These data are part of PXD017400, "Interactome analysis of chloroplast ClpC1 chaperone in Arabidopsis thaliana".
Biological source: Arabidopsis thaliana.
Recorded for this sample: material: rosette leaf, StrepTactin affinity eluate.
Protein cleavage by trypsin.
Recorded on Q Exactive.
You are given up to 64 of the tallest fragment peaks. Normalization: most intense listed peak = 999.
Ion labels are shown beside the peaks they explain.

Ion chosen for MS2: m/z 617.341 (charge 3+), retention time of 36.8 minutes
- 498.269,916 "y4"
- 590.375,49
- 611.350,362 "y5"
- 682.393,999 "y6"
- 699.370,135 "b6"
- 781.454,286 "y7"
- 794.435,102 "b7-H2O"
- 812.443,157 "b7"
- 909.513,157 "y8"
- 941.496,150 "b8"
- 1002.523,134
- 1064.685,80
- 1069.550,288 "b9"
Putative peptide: LELQQSLEQVALPEPR (very likely)
Mods: none | Explained intensity: 93% | Backbone bonds with an ion: 7 of 15 | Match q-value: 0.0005 | Residues the ladder does not order: L1-S6, P13-R16